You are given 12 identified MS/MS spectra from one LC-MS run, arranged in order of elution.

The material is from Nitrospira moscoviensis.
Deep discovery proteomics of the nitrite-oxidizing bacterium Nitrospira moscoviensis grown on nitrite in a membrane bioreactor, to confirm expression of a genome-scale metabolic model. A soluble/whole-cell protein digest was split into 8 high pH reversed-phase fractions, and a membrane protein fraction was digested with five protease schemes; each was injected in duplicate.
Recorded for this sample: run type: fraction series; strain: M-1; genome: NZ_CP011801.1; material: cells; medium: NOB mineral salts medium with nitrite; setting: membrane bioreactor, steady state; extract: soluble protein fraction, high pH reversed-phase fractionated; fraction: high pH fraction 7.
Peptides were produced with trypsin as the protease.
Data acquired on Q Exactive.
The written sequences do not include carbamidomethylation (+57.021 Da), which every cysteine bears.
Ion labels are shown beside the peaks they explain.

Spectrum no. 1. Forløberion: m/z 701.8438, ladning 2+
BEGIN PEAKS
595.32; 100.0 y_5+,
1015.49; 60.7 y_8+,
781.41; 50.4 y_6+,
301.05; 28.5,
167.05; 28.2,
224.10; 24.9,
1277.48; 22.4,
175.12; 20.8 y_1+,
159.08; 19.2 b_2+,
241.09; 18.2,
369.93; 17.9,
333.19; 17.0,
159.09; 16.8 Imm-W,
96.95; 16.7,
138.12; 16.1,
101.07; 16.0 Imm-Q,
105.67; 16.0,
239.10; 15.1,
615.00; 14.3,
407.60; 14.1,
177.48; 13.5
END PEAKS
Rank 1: ASTQSFWPVSHR (fairly high, 90%)
Formula: C63H91N19O18
Cleavages seen: 5 of 11
Protein: Uncharacterized protein (NITMOv2_4300, A0A0K2GJ63)
Species: Nitrospira moscoviensis
Neutral mass: 1401.673 Da

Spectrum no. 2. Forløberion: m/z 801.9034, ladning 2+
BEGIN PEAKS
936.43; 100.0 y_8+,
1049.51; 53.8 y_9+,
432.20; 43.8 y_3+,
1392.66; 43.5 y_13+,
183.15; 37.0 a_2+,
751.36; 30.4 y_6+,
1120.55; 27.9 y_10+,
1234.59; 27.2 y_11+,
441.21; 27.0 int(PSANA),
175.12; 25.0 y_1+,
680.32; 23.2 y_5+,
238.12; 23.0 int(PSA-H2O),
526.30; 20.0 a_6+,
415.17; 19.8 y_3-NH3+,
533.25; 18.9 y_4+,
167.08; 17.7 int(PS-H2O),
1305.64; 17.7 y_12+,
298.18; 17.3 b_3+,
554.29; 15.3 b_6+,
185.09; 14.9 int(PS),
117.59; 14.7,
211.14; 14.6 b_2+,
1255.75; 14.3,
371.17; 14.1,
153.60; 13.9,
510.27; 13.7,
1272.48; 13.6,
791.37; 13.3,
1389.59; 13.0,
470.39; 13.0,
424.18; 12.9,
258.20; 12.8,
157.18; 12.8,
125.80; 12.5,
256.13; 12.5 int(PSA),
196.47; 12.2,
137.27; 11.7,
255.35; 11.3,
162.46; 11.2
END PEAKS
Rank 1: LPSANALGQAFTPCR (high, 99%)
Formula: C69H111N21O21S
Cleavages seen: 11 of 14
Protein: Outer membrane lipoprotein BamD-like domain-containing protein (NITMOv2_0710, A0A0K2G847)
Species: Nitrospira moscoviensis
Neutral mass: 1601.792 Da

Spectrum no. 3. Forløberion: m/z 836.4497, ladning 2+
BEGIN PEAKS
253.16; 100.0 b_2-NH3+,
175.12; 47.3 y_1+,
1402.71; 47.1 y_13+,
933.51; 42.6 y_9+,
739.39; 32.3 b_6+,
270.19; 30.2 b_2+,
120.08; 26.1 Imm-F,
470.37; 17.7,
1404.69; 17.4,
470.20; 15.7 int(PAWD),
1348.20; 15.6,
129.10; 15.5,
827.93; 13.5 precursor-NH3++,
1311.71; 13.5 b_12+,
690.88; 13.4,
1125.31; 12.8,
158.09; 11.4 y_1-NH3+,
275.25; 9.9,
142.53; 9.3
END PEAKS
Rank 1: LRPAWDVAFAAIGER (fairly high, 90%)
Formula: C77H118N22O20
Cleavages seen: 4 of 14
Protein: Precorrin-2 C(20)-methyltransferase (cobI, A0A0K2GAM2)
Species: Nitrospira moscoviensis
Neutral mass: 1670.885 Da

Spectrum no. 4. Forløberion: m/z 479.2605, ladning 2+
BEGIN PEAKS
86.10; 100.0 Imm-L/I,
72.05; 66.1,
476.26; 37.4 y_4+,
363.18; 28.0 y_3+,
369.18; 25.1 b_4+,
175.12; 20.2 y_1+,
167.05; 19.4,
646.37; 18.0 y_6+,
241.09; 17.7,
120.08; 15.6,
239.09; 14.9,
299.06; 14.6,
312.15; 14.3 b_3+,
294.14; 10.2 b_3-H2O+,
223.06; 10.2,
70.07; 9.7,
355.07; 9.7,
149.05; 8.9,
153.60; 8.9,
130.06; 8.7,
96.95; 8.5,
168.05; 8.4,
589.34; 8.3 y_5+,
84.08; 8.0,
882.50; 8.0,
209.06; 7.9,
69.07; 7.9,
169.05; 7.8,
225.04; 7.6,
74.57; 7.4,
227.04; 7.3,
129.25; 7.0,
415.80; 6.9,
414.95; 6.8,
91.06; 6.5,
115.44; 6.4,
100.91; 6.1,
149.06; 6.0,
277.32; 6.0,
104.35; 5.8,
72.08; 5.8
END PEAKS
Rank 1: (pyro)-QSLGLLGMR (high, 99%)
Formula: C41H72N12O12S
Cleavages seen: 5 of 8
Protein: Nitrogen regulation protein B (NITMOv2_3971, A0A0K2GHC1)
Species: Nitrospira moscoviensis
Neutral mass: 956.506 Da

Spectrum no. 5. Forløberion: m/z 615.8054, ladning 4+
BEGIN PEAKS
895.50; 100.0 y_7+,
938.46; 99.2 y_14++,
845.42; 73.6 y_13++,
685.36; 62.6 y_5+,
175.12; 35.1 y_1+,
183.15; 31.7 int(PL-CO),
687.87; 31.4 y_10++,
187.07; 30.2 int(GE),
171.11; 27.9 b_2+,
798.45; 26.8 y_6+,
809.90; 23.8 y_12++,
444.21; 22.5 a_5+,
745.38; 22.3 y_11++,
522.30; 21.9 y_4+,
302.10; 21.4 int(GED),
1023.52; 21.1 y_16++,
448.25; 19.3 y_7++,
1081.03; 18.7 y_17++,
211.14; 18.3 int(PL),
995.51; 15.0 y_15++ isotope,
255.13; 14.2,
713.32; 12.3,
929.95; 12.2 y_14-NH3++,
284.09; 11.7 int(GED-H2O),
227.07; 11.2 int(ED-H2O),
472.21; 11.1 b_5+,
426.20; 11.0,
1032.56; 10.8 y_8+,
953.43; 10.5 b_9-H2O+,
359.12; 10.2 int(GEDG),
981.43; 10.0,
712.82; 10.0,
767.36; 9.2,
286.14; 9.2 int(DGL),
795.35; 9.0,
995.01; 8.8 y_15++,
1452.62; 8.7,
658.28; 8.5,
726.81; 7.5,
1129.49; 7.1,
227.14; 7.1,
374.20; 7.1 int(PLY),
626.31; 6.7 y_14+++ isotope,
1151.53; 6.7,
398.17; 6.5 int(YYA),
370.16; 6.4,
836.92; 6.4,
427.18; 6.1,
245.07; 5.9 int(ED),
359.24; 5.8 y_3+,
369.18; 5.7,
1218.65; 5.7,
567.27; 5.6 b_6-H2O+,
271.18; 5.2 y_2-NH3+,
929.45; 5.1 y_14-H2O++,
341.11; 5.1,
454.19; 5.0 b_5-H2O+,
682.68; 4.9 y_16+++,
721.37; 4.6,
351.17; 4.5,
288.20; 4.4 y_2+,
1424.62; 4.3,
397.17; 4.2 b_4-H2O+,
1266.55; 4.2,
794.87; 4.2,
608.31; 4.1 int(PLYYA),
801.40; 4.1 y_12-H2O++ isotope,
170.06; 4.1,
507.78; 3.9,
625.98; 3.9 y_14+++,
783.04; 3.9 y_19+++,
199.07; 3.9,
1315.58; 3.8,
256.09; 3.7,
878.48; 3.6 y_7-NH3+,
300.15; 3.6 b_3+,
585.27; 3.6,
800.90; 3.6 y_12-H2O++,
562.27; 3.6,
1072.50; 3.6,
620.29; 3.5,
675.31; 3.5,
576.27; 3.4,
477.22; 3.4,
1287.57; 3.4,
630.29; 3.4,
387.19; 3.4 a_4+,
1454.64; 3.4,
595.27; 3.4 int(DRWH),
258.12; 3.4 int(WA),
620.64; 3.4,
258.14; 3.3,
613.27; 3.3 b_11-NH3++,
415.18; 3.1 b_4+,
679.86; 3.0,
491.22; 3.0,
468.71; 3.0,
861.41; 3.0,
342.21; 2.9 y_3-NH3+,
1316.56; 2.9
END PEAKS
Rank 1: IGEDGLWAEDRWHPLYYAIR (high, 99%)
Formula: C115H162N30O31
Cleavages seen: 18 of 19
Neutral mass: 2459.192 Da

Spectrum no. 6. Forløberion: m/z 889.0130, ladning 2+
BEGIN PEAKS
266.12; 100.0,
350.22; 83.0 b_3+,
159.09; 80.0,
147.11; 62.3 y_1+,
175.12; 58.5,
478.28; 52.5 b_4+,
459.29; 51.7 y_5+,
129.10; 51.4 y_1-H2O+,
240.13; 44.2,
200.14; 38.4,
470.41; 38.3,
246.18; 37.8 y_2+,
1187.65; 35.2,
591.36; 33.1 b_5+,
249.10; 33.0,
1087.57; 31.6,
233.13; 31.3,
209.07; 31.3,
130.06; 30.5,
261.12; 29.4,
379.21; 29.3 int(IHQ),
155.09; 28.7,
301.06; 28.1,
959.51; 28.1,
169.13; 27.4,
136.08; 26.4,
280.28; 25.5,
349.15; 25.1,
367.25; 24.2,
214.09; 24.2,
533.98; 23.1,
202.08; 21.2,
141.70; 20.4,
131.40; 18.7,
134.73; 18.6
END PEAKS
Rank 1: VIHQIVDEITAVAAAVK (fairly high, 90%)
Formula: C80H137N21O24
Cleavages seen: 6 of 16
Protein: 2-dehydropantoate 2-reductase (NITMOv2_2466, A0A0K2GDD7)
Species: Nitrospira moscoviensis
Neutral mass: 1776.011 Da

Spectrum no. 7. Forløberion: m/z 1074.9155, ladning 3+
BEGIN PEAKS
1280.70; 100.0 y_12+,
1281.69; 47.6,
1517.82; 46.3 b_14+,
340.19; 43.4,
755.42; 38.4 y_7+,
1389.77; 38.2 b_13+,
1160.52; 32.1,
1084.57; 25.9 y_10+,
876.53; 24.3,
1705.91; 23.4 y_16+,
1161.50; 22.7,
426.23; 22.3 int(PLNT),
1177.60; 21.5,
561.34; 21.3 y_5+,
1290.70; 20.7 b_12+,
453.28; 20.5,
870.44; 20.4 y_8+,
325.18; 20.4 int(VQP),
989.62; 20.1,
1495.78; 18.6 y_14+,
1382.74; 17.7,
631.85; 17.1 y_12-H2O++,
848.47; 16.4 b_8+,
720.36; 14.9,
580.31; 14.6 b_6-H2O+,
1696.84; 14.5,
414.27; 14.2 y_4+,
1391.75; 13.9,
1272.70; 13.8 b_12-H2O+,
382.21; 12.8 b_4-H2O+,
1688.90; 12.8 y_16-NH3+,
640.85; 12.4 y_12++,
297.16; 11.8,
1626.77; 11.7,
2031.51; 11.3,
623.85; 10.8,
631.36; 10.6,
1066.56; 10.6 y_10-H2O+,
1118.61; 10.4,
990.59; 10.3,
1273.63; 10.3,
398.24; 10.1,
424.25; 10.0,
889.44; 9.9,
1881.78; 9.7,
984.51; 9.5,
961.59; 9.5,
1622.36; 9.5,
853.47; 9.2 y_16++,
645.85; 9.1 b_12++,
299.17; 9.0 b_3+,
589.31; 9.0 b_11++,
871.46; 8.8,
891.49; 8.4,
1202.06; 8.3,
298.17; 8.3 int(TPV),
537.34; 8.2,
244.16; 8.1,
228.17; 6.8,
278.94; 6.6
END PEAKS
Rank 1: LGQTPTLHLDTLVQPLNTPVTLDGHFGPLK (fairly high, 90%)
Formula: C147H236N38O43
Cleavages seen: 13 of 29
Protein: AsmA domain-containing protein (NITMOv2_0201, A0A0K2G6P0)
Species: Nitrospira moscoviensis
Neutral mass: 3221.725 Da

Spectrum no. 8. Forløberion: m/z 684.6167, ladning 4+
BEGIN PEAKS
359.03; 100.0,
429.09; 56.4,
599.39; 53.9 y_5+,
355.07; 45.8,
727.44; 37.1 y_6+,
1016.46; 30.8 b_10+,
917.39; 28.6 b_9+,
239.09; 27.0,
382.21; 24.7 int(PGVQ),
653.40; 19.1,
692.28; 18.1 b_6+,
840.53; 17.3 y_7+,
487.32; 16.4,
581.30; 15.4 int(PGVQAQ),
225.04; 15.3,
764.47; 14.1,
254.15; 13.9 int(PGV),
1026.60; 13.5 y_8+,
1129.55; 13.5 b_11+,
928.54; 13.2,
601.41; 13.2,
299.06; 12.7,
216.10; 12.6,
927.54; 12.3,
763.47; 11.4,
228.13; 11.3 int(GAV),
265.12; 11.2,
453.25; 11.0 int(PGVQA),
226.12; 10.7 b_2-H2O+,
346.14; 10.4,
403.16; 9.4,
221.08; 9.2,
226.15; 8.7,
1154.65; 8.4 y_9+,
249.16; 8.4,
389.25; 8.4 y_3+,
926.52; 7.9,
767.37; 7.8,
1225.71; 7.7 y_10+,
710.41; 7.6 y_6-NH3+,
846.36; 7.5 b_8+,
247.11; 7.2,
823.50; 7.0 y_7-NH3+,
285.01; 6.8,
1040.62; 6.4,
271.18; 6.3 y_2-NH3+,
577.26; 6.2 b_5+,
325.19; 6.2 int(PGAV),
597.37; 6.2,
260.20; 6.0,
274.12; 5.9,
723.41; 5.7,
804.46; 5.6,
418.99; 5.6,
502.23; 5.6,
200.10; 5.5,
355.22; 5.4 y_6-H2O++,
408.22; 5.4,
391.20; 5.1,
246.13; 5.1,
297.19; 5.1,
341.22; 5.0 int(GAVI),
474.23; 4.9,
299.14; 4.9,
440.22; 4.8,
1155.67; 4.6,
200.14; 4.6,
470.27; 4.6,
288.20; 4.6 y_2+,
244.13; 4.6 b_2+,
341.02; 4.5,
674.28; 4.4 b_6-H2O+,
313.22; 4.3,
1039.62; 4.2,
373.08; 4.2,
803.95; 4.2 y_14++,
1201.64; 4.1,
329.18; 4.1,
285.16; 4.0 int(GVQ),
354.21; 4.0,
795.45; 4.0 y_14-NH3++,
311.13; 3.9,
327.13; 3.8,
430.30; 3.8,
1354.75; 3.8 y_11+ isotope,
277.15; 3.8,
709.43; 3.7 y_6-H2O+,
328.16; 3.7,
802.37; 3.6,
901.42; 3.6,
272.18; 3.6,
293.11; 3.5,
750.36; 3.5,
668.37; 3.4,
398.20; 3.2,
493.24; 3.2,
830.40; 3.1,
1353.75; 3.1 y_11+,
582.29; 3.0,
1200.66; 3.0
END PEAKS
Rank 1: DKEGFDPGAVIPGVQAQWIQPLTIR (high, 99%)
Formula: C125H195N33O36
Cleavages seen: 16 of 24
Protein: Plastocyanin-like domain-containing protein (NITMOv2_3660, A0A0K2GHG0)
Species: Nitrospira moscoviensis
Neutral mass: 2734.438 Da
Another precursor seems to contribute: EYAGVSQLCLYYIGGILK, 3+, precursor 683.02. Ions: y_2+ 260.20, b_2+ 293.11, y_4+ 430.30, y_5+ 487.32, y_7+ 763.47, y_9+ 1039.62

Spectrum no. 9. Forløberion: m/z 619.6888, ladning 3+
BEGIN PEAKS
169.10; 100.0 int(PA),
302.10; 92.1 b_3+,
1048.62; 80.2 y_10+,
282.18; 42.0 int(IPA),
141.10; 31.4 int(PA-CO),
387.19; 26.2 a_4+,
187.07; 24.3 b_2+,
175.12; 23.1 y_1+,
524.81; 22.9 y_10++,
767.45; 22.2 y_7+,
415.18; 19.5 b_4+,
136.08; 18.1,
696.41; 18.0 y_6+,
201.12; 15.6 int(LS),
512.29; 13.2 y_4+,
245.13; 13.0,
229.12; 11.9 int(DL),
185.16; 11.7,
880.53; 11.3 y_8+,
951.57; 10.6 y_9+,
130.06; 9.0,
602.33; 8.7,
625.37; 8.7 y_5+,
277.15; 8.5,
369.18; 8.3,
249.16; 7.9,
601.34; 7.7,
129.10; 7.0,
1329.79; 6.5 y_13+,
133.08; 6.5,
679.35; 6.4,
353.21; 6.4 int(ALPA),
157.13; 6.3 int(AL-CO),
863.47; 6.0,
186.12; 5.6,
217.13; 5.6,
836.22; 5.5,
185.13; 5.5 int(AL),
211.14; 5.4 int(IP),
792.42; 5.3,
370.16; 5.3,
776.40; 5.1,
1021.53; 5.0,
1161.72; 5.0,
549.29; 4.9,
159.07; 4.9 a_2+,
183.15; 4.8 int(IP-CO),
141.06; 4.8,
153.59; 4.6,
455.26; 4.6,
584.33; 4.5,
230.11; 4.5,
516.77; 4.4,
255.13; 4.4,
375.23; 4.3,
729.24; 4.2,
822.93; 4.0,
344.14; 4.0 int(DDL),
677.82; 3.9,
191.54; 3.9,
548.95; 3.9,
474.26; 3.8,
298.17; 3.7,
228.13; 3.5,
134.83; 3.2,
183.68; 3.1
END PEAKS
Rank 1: ADDLIPALPALAALSHLR (high, 98%)
Formula: C84H141N23O24
Cleavages seen: 12 of 17
Protein: Pyridoxal phosphate homeostasis protein (yggS, A0A0K2G7W8)
Species: Nitrospira moscoviensis
Neutral mass: 1856.045 Da

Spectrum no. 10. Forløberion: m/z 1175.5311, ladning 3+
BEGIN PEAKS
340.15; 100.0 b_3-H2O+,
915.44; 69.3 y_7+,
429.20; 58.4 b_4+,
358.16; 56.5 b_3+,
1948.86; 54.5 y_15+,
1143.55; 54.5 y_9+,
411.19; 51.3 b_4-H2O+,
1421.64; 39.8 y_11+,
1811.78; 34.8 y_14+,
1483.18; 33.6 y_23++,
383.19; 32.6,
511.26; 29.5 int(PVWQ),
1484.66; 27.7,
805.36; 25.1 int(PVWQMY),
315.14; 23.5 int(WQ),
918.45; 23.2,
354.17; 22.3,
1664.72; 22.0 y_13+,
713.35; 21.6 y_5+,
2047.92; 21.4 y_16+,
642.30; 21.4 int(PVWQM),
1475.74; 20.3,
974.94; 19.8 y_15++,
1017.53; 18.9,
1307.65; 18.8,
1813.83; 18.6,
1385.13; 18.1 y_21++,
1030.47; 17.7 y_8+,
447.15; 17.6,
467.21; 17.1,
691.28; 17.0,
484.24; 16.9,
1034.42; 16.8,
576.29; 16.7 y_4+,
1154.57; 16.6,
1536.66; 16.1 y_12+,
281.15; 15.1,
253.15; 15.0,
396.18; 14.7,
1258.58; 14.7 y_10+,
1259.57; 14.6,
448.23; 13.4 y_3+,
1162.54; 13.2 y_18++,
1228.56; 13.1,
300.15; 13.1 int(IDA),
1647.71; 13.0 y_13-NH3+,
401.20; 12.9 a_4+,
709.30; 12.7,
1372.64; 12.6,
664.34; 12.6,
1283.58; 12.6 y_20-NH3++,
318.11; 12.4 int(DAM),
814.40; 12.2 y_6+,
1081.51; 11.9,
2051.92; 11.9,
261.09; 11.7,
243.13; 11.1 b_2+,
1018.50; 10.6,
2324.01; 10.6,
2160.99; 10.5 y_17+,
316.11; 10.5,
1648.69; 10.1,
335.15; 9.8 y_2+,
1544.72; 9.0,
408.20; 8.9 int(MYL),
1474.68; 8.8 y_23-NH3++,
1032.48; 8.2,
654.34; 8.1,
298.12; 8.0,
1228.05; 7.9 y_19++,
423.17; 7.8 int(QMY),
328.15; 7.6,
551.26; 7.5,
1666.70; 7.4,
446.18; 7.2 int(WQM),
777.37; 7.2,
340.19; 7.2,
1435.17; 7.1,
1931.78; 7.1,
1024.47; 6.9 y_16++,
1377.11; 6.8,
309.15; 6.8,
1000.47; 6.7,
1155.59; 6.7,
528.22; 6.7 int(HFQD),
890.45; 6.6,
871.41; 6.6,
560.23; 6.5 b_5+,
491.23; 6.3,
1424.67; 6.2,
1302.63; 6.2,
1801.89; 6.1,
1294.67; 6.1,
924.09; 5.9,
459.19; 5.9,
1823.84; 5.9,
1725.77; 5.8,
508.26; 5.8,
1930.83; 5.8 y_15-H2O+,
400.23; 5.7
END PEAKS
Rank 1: EIDAMPVWQMYLVHFQDYDLDTTHQICR (high, 99%)
Formula: C157H230N40O47S3
Cleavages seen: 23 of 27
Protein: Putative Nitrite oxidoreductase, alpha subunit (NITMOv2_4538, A0A0K2GJY5)
Species: Nitrospira moscoviensis
Neutral mass: 3523.571 Da

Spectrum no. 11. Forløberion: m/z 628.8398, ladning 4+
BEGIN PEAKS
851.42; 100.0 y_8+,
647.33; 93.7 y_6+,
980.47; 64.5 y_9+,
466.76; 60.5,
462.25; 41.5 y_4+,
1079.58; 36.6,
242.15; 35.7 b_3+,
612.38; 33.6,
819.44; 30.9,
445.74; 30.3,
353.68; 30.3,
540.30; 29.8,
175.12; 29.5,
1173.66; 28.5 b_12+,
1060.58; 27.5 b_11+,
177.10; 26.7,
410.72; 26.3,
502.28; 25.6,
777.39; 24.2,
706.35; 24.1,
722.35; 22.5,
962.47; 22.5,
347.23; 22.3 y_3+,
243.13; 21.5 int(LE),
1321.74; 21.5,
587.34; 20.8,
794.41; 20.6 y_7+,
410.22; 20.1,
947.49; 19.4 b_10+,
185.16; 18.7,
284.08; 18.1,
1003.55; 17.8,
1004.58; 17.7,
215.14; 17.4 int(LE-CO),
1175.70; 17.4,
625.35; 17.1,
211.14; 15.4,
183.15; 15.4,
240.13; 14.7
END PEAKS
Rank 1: VAAPAATEHVILFVLEGFGQDSLK (fairly high, 90%)
Formula: C116H182N28O34
Cleavages seen: 10 of 23
Protein: Uncharacterized protein (NITMOv2_4502, A0A0K2GIW1)
Species: Nitrospira moscoviensis
Neutral mass: 2511.330 Da

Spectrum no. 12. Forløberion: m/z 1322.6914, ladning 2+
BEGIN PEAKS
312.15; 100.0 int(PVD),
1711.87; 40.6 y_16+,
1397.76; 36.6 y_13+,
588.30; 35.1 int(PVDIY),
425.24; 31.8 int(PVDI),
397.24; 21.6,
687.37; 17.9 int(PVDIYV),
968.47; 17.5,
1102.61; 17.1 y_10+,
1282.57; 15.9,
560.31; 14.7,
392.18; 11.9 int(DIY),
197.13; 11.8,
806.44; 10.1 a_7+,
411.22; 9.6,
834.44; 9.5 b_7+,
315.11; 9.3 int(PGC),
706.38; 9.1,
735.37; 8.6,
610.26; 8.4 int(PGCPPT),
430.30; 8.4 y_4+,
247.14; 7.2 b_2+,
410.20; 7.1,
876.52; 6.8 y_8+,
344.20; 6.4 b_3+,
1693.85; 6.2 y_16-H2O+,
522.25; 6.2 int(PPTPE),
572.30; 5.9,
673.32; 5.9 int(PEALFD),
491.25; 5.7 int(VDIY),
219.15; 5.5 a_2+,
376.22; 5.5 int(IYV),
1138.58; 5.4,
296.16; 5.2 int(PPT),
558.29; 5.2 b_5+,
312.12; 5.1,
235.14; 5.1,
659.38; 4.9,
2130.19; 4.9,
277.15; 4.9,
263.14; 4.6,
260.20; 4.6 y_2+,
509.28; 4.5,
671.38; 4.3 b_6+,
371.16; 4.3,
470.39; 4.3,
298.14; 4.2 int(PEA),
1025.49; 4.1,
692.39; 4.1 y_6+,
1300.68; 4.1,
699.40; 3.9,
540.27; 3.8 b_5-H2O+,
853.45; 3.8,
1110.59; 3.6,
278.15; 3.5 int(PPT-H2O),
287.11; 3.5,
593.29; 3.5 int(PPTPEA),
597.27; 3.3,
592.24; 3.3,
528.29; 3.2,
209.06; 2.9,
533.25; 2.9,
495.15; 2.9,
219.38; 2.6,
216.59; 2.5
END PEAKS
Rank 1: FVPVDIYVPGCPPTPEALFDGILK (high, 99%)
Formula: C126H190N26O34S
Cleavages seen: 12 of 23
Protein: NADH-quinone oxidoreductase subunit B (nuoB, A0A0K2G6K9)
Species: Nitrospira moscoviensis
Neutral mass: 2643.368 Da